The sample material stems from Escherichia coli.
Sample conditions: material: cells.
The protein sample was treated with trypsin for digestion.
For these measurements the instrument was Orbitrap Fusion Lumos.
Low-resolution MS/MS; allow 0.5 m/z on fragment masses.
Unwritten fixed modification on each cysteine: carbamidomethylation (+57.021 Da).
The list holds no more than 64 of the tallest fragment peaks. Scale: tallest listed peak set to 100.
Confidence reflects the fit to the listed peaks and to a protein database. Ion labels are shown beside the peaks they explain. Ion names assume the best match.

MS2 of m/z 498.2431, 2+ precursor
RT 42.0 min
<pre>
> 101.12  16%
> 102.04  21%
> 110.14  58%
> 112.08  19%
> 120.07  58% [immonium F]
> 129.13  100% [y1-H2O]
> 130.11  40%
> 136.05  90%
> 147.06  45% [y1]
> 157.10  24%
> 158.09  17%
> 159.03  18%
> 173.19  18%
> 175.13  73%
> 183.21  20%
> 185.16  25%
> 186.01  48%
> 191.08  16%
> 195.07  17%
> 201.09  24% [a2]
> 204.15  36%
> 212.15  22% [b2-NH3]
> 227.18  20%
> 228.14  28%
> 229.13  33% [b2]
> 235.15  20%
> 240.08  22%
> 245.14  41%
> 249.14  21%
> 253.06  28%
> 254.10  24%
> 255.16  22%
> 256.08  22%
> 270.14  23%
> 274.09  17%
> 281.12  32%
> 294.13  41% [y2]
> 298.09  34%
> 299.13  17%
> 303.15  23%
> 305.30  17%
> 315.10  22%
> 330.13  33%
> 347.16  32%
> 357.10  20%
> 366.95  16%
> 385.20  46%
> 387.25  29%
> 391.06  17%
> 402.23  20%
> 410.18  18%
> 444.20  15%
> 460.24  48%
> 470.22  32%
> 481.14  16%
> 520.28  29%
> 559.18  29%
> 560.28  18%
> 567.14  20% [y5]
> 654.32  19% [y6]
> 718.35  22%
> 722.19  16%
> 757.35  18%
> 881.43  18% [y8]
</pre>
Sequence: NNISASDFK
Conf.: probable, 90%
Mods: none | Elemental formula: C42H66N12O16 | Monoisotopic mass: 994.4720 Da | Backbone bonds with an ion: 6 of 8 | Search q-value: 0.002 | Species: Escherichia coli | Measured neutral mass: 994.472 Da | Stretches of unproven order: A5-D7